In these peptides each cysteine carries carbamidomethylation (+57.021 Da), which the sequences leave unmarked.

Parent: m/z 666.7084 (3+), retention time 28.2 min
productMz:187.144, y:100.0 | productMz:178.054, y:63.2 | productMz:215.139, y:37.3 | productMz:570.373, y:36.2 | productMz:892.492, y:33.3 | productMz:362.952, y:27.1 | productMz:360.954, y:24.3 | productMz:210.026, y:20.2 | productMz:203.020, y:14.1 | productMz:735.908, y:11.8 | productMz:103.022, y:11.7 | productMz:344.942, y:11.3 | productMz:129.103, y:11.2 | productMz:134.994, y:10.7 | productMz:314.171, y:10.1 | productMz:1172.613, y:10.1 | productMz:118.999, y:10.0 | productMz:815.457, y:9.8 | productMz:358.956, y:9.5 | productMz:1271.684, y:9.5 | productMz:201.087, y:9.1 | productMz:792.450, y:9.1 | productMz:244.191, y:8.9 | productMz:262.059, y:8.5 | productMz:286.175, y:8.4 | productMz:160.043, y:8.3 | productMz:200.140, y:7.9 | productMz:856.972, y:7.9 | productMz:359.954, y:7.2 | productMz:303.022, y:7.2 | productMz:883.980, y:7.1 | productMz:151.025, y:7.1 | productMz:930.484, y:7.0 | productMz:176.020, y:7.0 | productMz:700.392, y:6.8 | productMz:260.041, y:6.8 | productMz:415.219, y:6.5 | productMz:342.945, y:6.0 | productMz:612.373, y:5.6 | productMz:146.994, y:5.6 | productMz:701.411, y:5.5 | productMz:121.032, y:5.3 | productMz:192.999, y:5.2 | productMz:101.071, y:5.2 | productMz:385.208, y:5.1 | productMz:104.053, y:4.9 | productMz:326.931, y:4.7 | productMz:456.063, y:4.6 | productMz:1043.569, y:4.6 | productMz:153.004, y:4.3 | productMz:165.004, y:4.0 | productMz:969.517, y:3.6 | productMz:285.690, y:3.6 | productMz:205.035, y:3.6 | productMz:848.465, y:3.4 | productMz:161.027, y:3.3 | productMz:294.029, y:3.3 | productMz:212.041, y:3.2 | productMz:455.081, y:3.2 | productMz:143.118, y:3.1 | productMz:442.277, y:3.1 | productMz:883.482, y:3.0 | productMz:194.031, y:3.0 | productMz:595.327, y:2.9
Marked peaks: 104.05 Imm-M; 129.10 y(1)-H2O; 187.14 a(2); 200.14 int(AK); 201.09 int(AE); 215.14 b(2); 285.69 y(5) 2+; 286.18 b(3); 314.17 int(LAE); 385.21 int(AEIA); 415.22 b(4); 570.37 y(5); 595.33 y(16) 3+; 700.39 y(12) 2+; 701.41 y(6); 735.91 y(13) 2+; 792.45 y(14) 2+; 815.46 y(7); 848.47 y(15)-NH3 2+; 856.97 y(15) 2+; 883.48 y(16)-H2O 2+; 883.98 y(16)-NH3 2+; 892.49 y(16) 2+; 930.48 y(8); 1043.57 y(9); 1172.61 y(10); 1271.68 y(11)
Sequence: TLAEIAKVELDNMPLRGK (99%)
Formula: C87H152N24O27S
Calculated mass: 1997.0979 Da
Precursor mass error: +2.7 ppm
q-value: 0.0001
Source protein: Non-POU domain-containing octamer-binding protein (NONO, Q15233)
Protein's organism: Homo sapiens
Order taken from the database: T1-L2, P14-K18

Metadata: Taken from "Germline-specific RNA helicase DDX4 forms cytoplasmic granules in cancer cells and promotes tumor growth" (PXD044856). The sample was taken from Homo sapiens. Immunoprecipitation with anti-DDX4 or control IgG; peptides separated on a 15 cm C18 nano-column with a 40 min gradient on Easy-nLC1200 coupled to Q Exactive HF, data-dependent top-10 HCD. Recorded for this sample: treatment: anti-DDX4 immunoprecipitation; extract: immunoprecipitate. Peptides were generated by digestion with trypsin. The fragmentation method was HCD.